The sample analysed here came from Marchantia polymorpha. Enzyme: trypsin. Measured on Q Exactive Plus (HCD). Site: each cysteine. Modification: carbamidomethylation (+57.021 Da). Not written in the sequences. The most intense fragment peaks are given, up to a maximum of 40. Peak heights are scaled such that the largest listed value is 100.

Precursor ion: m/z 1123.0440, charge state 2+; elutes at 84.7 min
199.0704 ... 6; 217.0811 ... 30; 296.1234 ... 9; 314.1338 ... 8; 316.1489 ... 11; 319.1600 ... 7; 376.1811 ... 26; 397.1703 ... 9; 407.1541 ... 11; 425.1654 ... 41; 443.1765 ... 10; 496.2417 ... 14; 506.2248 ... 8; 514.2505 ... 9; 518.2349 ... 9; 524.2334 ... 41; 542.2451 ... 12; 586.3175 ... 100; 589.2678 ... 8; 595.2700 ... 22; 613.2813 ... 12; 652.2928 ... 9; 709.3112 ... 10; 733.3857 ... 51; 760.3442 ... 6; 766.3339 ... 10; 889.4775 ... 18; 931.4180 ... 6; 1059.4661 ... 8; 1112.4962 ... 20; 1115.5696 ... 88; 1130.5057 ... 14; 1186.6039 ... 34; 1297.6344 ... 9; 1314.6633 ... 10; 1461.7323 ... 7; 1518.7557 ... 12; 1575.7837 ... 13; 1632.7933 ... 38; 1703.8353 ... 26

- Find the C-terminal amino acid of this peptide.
  Lysine [K].

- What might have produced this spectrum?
  EPSEVAGGGFQAPEGVFPLGGDK
Posterior probability: 0.99
Runners-up: -

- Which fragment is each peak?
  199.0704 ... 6 [int. SE-18]; 217.0811 ... 30 [int. SE]; 296.1234 ... 9 [b3-18]; 314.1338 ... 8 [b3]; 316.1489 ... 11 [int. SEV]; 319.1600 ... 7 [y3]; 376.1811 ... 26 [y4]; 397.1703 ... 9 [?]; 407.1541 ... 11 [?]; 425.1654 ... 41 [b4-18]; 443.1765 ... 10 [b4]; 496.2417 ... 14 [?]; 506.2248 ... 8 [?]; 514.2505 ... 9 [a5]; 518.2349 ... 9 [?]; 524.2334 ... 41 [b5-18]; 542.2451 ... 12 [b5]; 586.3175 ... 100 [y6]; 589.2678 ... 8 [?]; 595.2700 ... 22 [b6-18]; 613.2813 ... 12 [b6]; 652.2928 ... 9 [b7-18]; 709.3112 ... 10 [b8-18]; 733.3857 ... 51 [y7]; 760.3442 ... 6 [?]; 766.3339 ... 10 [b9-18]; 889.4775 ... 18 [y9]; 931.4180 ... 6 [b10]; 1059.4661 ... 8 [b11]; 1112.4962 ... 20 [b12-18]; 1115.5696 ... 88 [y11]; 1130.5057 ... 14 [b12]; 1186.6039 ... 34 [y12]; 1297.6344 ... 9 [y13-17]; 1314.6633 ... 10 [y13]; 1461.7323 ... 7 [y14]; 1518.7557 ... 12 [y15]; 1575.7837 ... 13 [y16]; 1632.7933 ... 38 [y17]; 1703.8353 ... 26 [y18]

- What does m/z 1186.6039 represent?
  m/z 1186.6039, ion y12, the last 12 residues (APEGVFPLGGDK), charge 1+.

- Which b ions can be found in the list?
  b3, b4, b5, b6, b10, b11 and b12.